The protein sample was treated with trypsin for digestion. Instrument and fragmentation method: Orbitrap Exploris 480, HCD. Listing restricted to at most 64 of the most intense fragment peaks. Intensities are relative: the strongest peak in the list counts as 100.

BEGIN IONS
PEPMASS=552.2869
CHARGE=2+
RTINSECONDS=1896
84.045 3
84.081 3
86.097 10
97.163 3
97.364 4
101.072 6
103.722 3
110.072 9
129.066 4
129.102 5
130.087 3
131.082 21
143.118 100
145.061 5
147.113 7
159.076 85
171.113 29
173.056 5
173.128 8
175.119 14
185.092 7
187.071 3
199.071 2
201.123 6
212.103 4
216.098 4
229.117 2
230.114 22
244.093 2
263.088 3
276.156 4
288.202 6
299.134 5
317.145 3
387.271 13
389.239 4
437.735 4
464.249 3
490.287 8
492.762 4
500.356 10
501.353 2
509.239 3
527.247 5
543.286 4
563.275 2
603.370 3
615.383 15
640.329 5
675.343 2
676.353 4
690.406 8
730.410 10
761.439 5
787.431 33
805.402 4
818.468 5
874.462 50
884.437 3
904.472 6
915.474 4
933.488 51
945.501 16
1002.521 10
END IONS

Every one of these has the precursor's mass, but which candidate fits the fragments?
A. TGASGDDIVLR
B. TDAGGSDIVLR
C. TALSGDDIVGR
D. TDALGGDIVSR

Option A, TGASGDDIVLR. Ion matches (b and y): 14 for A, 6 for B, 2 for C and 2 for D.

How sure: near certain
Explained peaks:
* 86.097 = Imm-L/I
* 101.072 = GA-CO internal
* 129.066 = GA internal
* 131.082 = a2
* 145.061 = SG internal
* 159.076 = b2
* 173.056 = GD internal
* 175.119 = y1
* 201.123 = DI-CO internal
* 212.103 = b3-H2O
* 216.098 = GAS internal
* 229.117 = DI internal
* 230.114 = b3
* 288.202 = y2
* 299.134 = b4-H2O
* 317.145 = b4
* 387.271 = y3
* 437.735 = y8^2
* 464.249 = y9-H2O^2
* 492.762 = y10-H2O^2
* 500.356 = y4
* 543.286 = parent-H2O^2
* 615.383 = y5
* 730.410 = y6
* 787.431 = y7
* 874.462 = y8
* 945.501 = y9
* 1002.521 = y10